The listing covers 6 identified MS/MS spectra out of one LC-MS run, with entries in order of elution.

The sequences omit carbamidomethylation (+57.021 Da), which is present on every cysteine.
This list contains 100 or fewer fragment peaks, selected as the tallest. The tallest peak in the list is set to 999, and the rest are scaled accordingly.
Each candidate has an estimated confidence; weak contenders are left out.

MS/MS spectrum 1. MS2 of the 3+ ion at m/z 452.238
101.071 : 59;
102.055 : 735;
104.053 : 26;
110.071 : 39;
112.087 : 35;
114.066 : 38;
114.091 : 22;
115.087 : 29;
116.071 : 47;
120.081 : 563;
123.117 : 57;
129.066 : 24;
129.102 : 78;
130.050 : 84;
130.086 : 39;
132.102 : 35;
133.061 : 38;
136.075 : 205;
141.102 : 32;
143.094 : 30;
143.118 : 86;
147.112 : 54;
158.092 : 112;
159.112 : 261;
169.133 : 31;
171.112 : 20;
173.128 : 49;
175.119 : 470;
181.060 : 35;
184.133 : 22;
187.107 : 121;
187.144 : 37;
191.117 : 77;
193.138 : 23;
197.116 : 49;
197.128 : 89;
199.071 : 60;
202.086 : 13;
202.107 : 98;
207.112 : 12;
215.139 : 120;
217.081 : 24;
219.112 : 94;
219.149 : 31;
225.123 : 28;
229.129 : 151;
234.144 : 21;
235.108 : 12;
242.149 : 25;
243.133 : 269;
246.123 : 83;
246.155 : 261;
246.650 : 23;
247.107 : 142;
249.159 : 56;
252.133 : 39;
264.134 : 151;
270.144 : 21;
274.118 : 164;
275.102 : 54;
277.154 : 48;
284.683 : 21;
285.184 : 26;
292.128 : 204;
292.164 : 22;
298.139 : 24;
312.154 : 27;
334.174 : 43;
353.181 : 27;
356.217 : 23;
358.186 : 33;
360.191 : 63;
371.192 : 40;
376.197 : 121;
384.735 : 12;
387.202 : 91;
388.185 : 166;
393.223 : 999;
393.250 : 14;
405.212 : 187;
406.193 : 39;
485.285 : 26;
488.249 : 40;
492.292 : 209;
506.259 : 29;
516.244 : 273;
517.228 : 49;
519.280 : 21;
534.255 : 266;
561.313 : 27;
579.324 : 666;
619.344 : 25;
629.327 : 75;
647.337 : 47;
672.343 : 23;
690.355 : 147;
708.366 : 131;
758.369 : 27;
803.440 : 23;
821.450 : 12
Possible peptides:
1. QYLEIESVFAR - 99%
What each peak is: 175.119 -> y1; 246.155 -> y2; 393.223 -> y3; 197.116 -> y3++; 492.292 -> y4; 246.650 -> y4++; 579.324 -> y5; 708.366 -> y6; 821.450 -> y7; 292.128 -> b2; 405.212 -> b3; 534.255 -> b4; 647.337 -> b5; 158.092 -> y1-NH3; 229.129 -> y2-NH3; 376.197 -> y3-NH3; 561.313 -> y5-H2O; 690.355 -> y6-H2O; 803.440 -> y7-H2O; 274.118 -> b2-H2O; 275.102 -> b2-NH3; 387.202 -> b3-H2O; 388.185 -> b3-NH3; 516.244 -> b4-H2O; 517.228 -> b4-NH3; 629.327 -> b5-H2O; 758.369 -> b6-H2O; 101.071 -> a1; 264.134 -> a2; 506.259 -> a4; 619.344 -> a5; 159.112 -> int SV-CO; 187.107 -> int SV; 191.117 -> int FA-CO; 199.071 -> int ES-H2O; 215.139 -> int LE-CO; 217.081 -> int ES; 219.112 -> int FA; 225.123 -> int LE-H2O; 243.133 -> int LE; 249.159 -> int YL-CO; 277.154 -> int YL; 334.174 -> int SVF; 356.217 -> int LEI; 519.280 -> int YLEI; 102.055 -> immonium E; 112.087 -> immonium R-NH3; 120.081 -> immonium F; 136.075 -> immonium Y

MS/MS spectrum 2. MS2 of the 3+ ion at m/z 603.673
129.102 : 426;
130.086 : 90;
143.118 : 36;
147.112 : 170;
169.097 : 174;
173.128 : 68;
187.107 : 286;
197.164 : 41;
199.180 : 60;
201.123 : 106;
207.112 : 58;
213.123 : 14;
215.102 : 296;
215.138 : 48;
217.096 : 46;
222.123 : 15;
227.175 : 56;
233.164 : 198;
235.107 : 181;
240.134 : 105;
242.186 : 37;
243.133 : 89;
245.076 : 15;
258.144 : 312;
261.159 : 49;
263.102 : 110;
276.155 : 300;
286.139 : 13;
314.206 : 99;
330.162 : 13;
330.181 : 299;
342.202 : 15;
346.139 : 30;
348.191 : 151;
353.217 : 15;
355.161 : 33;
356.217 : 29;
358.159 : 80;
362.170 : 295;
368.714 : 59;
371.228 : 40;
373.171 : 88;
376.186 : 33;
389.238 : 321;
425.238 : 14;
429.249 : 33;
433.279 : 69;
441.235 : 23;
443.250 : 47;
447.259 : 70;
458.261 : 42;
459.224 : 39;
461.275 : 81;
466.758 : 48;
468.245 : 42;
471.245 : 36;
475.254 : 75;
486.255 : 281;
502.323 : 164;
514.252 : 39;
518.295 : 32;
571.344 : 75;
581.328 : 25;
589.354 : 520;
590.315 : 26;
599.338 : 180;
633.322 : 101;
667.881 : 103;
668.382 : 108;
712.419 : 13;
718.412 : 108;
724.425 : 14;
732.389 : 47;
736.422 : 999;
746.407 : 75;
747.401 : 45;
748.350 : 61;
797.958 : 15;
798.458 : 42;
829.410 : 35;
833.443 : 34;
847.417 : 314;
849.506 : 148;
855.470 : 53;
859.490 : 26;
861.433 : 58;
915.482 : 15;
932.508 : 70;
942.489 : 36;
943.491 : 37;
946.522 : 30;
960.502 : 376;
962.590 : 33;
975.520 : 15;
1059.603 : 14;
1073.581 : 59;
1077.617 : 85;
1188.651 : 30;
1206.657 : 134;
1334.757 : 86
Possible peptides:
1. VDFIKEDLIFSLLEK - 99%
What each peak is: 147.112 -> y1; 276.155 -> y2; 389.238 -> y3; 502.323 -> y4; 589.354 -> y5; 736.422 -> y6; 368.714 -> y6++; 849.506 -> y7; 962.590 -> y8; 1077.617 -> y9; 1206.657 -> y10; 1334.757 -> y11; 667.881 -> y11++; 724.425 -> y12++; 797.958 -> y13++; 855.470 -> y14++; 215.102 -> b2; 362.170 -> b3; 475.254 -> b4; 732.389 -> b6; 847.417 -> b7; 960.502 -> b8; 1073.581 -> b9; 129.102 -> y1-H2O; 130.086 -> y1-NH3; 258.144 -> y2-H2O; 371.228 -> y3-H2O; 571.344 -> y5-H2O; 718.412 -> y6-H2O; 1059.603 -> y9-H2O; 1188.651 -> y10-H2O; 829.410 -> b7-H2O; 942.489 -> b8-H2O; 187.107 -> a2; 447.259 -> a4; 932.508 -> a8; 173.128 -> int SL-CO; 199.180 -> int LI-CO; 201.123 -> int SL; 207.112 -> int FS-CO; 215.138 -> int LE-CO; 217.096 -> int FS-H2O; 227.175 -> int LI; 233.164 -> int FI-CO; 235.107 -> int FS; 242.186 -> int IK; 243.133 -> int LE; 245.076 -> int ED; 261.159 -> int FI; 263.102 -> int DF; 314.206 -> int SLL; 330.181 -> int IFS-H2O; 342.202 -> int DLI; 348.191 -> int IFS; 355.161 -> int KED-H2O; 356.217 -> int LLE; 358.159 -> int EDL; 373.171 -> int KED; 376.186 -> int DFI; 443.250 -> int SLLE; 461.275 -> int LIFS; 471.245 -> int EDLI; 486.255 -> int IKED; 518.295 -> int FIKE; 668.382 -> y11++ 13C; 943.491 -> b8-H2O 13C

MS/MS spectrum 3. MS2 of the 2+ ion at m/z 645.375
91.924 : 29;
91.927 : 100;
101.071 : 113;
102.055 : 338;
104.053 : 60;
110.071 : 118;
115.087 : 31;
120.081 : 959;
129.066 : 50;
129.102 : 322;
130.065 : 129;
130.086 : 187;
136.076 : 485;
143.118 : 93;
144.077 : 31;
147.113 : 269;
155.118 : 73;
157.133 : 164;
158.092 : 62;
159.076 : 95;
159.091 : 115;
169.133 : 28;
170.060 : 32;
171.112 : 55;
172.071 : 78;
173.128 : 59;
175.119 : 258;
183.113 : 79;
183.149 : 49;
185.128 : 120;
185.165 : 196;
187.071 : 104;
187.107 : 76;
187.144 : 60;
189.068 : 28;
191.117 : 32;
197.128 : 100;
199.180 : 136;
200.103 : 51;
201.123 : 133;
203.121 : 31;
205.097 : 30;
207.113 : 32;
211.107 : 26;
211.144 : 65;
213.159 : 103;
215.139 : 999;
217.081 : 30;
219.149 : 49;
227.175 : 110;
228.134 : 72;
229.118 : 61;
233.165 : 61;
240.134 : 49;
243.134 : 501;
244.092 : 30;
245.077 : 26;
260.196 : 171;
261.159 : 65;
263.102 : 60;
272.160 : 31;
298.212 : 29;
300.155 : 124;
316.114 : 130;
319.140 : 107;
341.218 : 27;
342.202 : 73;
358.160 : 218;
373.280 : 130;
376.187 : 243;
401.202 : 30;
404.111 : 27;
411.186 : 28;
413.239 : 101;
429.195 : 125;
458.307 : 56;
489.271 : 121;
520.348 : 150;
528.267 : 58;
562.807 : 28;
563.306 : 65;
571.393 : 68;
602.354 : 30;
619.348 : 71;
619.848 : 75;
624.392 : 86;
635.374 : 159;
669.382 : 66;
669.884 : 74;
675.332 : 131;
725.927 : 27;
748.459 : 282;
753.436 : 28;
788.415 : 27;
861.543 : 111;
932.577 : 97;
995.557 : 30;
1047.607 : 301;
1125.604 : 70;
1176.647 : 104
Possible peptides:
1. IEDALIDFLLK - 90%
What each peak is: 147.113 -> y1; 260.196 -> y2; 373.280 -> y3; 520.348 -> y4; 635.374 -> y5; 748.459 -> y6; 861.543 -> y7; 932.577 -> y8; 1047.607 -> y9; 1176.647 -> y10; 243.134 -> b2; 358.160 -> b3; 429.195 -> b4; 129.102 -> y1-H2O; 130.086 -> y1-NH3; 411.186 -> b4-H2O; 215.139 -> a2; 401.202 -> a4; 157.133 -> int AL-CO; 159.076 -> int DA-CO; 185.128 -> int AL; 187.071 -> int DA; 199.180 -> int LI-CO; 201.123 -> int ID-CO; 217.081 -> int ED-CO; 227.175 -> int LI; 229.118 -> int ID; 233.165 -> int FL-CO; 245.077 -> int ED; 261.159 -> int FL; 263.102 -> int DF; 298.212 -> int ALI; 300.155 -> int DAL; 316.114 -> int EDA; 342.202 -> int LID; 376.187 -> int IDF; 413.239 -> int DALI; 489.271 -> int LIDF; 102.055 -> immonium E; 120.081 -> immonium F

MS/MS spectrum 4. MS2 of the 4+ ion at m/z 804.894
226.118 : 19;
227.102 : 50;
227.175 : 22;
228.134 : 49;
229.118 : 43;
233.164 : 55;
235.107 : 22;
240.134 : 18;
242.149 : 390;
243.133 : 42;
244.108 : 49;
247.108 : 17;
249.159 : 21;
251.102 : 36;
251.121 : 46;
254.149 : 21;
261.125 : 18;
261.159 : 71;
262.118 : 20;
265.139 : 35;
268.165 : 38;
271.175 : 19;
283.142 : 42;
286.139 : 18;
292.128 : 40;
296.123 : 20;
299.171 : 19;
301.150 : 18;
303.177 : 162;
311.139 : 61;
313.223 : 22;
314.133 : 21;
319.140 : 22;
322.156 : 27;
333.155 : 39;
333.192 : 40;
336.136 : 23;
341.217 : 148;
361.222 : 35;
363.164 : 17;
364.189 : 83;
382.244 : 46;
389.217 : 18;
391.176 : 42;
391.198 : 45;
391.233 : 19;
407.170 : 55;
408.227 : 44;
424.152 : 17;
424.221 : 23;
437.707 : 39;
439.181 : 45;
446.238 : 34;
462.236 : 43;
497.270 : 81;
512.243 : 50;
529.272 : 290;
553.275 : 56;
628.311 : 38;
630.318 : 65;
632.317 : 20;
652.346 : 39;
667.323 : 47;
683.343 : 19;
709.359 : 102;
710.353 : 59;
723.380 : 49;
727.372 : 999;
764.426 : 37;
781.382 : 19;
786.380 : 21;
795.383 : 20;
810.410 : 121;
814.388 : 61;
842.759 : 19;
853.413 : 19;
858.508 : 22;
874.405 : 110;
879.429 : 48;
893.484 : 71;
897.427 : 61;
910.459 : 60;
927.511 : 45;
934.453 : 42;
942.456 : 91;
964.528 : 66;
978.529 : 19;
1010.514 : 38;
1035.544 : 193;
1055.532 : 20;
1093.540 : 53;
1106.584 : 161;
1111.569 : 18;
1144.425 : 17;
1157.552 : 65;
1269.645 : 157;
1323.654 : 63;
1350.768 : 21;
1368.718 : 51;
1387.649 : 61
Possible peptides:
1. GALFGWYFLFMPVGKDPDTSLM(ox)PTPEQR - 90%
What each peak is: 303.177 -> y2; 529.272 -> y4; 265.139 -> y4++; 630.318 -> y5; 727.372 -> y6; 364.189 -> y6++; 874.405 -> y7; 437.707 -> y7++; 1387.649 -> y12; 242.149 -> b3; 389.217 -> b4; 446.238 -> b5; 632.317 -> b6; 795.383 -> b7; 942.456 -> b8; 1055.532 -> b9; 512.243 -> y4-NH3; 709.359 -> y6-H2O; 810.410 -> y7-CH4SO; 1111.569 -> y10-CH4SO; 1157.552 -> y10-H2O; 1323.654 -> y12-CH4SO; 361.222 -> a4; 227.102 -> int PE; 233.164 -> int LF-CO; 244.108 -> int GW; 254.149 -> int PVG; 261.125 -> int LM(ox); 261.159 -> int LF; 283.142 -> int YF-CO; 296.123 -> int PDT-H2O; 301.150 -> int GKD; 311.139 -> int YF; 314.133 -> int PDT; 382.244 -> int PVGK; 391.176 -> int FGW; 407.170 -> int GWY; 408.227 -> int FLF; 424.221 -> int YFL; 497.270 -> int PVGKD

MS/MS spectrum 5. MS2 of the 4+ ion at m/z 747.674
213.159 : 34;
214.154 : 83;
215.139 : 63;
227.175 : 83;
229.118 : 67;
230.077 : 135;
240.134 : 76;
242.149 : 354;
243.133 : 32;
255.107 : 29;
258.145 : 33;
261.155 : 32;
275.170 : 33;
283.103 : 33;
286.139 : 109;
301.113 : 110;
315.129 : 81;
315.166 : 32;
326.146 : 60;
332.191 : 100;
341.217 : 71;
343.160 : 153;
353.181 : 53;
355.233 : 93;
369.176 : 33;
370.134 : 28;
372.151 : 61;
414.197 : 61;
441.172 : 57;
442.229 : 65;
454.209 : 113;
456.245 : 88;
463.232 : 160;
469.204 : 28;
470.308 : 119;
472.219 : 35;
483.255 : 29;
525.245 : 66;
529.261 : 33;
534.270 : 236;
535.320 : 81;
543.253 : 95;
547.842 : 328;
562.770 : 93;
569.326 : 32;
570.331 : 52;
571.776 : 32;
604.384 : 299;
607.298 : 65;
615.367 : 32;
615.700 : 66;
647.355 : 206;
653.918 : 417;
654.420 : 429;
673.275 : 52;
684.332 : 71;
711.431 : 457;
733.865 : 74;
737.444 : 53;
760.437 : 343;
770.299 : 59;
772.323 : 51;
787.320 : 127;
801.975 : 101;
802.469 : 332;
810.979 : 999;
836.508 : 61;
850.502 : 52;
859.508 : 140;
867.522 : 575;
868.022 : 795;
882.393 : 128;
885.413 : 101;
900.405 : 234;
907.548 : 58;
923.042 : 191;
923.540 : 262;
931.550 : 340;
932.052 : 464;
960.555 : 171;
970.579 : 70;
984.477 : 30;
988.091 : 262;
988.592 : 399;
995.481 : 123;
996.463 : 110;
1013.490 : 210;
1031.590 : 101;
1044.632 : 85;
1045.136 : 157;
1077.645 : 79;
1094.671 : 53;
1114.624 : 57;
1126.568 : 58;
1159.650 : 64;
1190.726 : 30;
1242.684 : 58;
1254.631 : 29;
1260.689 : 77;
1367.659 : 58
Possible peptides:
1. ADGGASVDNLLLQIQADVLGLAVQRPVVR - 99%
What each peak is: 470.308 -> y4; 1094.671 -> y10; 547.842 -> y10++; 604.384 -> y11++; 653.918 -> y12++; 711.431 -> y13++; 810.979 -> y15++; 867.522 -> y16++; 931.550 -> y17++; 988.091 -> y18++; 1044.632 -> y19++; 301.113 -> b4; 372.151 -> b5; 673.275 -> b8; 787.320 -> b9; 900.405 -> b10; 1013.490 -> b11; 1126.568 -> b12; 1254.631 -> b13; 737.444 -> y6-NH3; 836.508 -> y7-NH3; 907.548 -> y8-NH3; 1077.645 -> y10-NH3; 1190.726 -> y11-NH3; 801.975 -> y15-H2O++; 802.469 -> y15-NH3++; 923.042 -> y17-NH3++; 283.103 -> b4-H2O; 441.172 -> b6-H2O; 770.299 -> b9-NH3; 882.393 -> b10-H2O; 995.481 -> b11-H2O; 996.463 -> b11-NH3; 213.159 -> int VL; 214.154 -> int LQ-CO; 227.175 -> int LL; 230.077 -> int DN; 240.134 -> int ASV-H2O; 242.149 -> int LQ; 258.145 -> int ASV; 286.139 -> int ADV; 315.129 -> int QAD; 315.166 -> int GASV; 341.217 -> int NLL; 343.160 -> int DNL; 355.233 -> int LLQ; 414.197 -> int QADV; 442.229 -> int VDNL; 456.245 -> int DNLL; 654.420 -> y12++ 13C; 868.022 -> y16++ 13C; 923.540 -> y17-NH3++ 13C; 932.052 -> y17++ 13C; 988.592 -> y18++ 13C; 1045.136 -> y19++ 13C

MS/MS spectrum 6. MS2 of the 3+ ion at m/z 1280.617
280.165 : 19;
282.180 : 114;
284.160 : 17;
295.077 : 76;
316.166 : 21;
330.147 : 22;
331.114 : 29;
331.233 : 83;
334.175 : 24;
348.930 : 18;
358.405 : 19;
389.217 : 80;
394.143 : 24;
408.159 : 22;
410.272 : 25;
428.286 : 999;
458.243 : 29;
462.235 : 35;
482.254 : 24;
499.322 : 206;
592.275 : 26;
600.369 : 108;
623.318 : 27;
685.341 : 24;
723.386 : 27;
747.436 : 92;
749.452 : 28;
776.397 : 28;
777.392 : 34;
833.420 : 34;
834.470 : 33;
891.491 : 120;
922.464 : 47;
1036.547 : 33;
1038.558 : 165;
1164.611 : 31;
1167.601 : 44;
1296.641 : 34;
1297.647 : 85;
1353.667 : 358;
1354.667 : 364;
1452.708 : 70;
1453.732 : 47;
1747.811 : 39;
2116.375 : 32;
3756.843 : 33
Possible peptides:
1. FLQSFVEALQNTTDIGSELM(ox)M(ox)VGEEFGSFTAPALK - 90%
What each peak is: 331.233 -> y3; 428.286 -> y4; 499.322 -> y5; 600.369 -> y6; 747.436 -> y7; 834.470 -> y8; 891.491 -> y9; 1038.558 -> y10; 1167.601 -> y11; 1296.641 -> y12; 1353.667 -> y13; 389.217 -> b3; 623.318 -> b5; 922.464 -> b8; 410.272 -> y4-H2O; 458.243 -> b4-H2O; 833.420 -> b7-H2O; 282.180 -> int PAL; 295.077 -> int M(ox)M(ox); 316.166 -> int SFV-H2O; 334.175 -> int SFV; 394.143 -> int M(ox)M(ox)V; 408.159 -> int LM(ox)M(ox); 462.235 -> int QSFV; 1354.667 -> y13 13C

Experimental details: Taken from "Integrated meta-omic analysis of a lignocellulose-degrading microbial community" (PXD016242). Conditions of this sample: organism: SEM1b microbial consortium (Ruminiclostridium thermocellum, Coprothermobacter proteolyticus, Methanothermobacter thermautotrophicus and others); material: cells from culture; medium: spruce cellulose medium; time: 18 h. Peptides were generated by digestion with trypsin. Mass spectrometer: Q Exactive. Fragmentation method: HCD.